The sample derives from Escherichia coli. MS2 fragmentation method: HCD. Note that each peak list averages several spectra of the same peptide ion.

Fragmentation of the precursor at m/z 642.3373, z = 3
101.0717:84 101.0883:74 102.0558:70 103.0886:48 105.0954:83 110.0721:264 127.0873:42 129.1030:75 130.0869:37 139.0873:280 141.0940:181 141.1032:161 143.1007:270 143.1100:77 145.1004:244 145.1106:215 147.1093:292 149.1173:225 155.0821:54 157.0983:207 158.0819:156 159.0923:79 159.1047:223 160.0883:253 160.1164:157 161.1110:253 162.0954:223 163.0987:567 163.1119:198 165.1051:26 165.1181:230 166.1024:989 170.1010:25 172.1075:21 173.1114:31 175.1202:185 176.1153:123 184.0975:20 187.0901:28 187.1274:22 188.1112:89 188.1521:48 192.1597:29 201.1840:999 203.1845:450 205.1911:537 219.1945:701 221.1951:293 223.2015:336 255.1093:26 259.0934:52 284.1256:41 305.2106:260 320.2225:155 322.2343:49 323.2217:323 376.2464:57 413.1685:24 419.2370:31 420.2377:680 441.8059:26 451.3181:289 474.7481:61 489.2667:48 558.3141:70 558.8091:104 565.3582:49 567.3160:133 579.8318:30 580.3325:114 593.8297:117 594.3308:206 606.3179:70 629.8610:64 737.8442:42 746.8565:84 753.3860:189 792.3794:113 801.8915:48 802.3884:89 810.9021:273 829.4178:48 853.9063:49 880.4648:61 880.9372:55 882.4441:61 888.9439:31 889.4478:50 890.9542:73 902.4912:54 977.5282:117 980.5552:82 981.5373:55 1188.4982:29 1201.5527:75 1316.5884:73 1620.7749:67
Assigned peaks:
mz,ion
102.0558,imm E
159.0923,imm W
305.2106,whole tag
420.2377,b1
451.3181,y1
474.7481,b5++
489.2667,y6++
558.3141,y7-H2O++
558.8091,y7-NH3++
565.3582,y2
567.3160,y7++
606.3179,b2
737.8442,b10++
753.3860,y10++
792.3794,b4
880.4648,y5
977.5282,y6
Potential peptides:
- [iTRAQ8plex]-DWADRPGEENK[iTRAQ8plex] (0.90)
Modified residues: an iTRAQ 8-plex tag on the N-terminus and an iTRAQ 8-plex tag on K11 | Bonds covered: 7 of 10